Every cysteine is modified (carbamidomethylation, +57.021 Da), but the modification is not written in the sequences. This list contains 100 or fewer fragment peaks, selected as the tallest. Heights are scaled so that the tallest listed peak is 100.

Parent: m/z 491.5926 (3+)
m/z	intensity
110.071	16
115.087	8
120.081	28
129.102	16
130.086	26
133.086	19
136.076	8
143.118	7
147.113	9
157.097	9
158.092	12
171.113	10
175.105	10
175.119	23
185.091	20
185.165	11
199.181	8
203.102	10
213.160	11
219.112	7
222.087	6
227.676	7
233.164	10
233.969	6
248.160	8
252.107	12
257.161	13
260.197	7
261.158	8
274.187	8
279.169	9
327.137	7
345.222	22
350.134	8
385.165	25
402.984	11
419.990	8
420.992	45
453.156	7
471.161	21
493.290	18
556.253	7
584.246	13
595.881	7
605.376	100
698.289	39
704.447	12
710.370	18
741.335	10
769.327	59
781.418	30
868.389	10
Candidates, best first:
* HDW(+31.99)LNAVLFAVR (confidence 85%)
Modified residues: dioxidation on W3
Precursor error: -0.8 ppm
Matched intensity: 60%
Bond coverage: 8 of 11
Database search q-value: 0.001
Observed mass: 1471.756 Da
Annotation:
110.07 → Imm-H
120.08 → Imm-F
143.12 → internal AV-CO
158.09 → y1-NH3
171.11 → internal AV
175.12 → y1
185.17 → internal VL-CO
213.16 → internal VL
219.11 → internal FA
233.16 → internal LF-CO
257.16 → y2-NH3
261.16 → internal LF
274.19 → y2
345.22 → y3
385.17 → b6++
453.16 → b3-H2O
471.16 → b3
493.29 → y9-NH3++
556.25 → a4
584.25 → b4
605.38 → y5
698.29 → b5
704.45 → y6
741.34 → a6
769.33 → b6
868.39 → b7

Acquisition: Peptides were generated by digestion with trypsin. Instrument = Q Exactive; fragmentation = HCD.